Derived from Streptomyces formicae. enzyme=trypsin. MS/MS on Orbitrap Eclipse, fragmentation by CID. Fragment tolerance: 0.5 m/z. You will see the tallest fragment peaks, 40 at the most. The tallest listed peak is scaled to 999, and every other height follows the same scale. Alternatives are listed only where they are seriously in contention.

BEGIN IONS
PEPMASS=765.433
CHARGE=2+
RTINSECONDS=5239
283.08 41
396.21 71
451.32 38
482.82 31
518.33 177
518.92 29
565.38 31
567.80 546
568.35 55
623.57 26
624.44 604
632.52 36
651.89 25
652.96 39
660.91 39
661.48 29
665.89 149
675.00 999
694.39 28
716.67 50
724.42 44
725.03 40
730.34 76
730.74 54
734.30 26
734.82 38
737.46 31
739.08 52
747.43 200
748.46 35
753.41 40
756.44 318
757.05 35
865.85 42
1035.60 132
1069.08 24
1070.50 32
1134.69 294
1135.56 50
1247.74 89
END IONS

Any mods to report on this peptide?
Yes, as follows: a TMTpro tag on the N-terminus and oxidation on M5.

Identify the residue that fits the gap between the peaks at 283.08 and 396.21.
gap=113.13; residue=leucine or isoleucine (L/I); residue mass=113.08

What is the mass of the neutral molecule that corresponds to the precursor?
By the relation M = (m/z − 1.00728) × 2, M is 1528.851 Da.

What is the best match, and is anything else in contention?
[TMTpro]-TLLQM[Oxidation]GAVLTY (prob. 99%)

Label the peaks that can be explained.
- 756.44: precursor-H2O^2
- 1134.69: b8
- 1035.60: b7
- 1247.74: b9
- 396.21: y3
- 1135.56: b8+i
- 283.08: y2
- 632.52: b3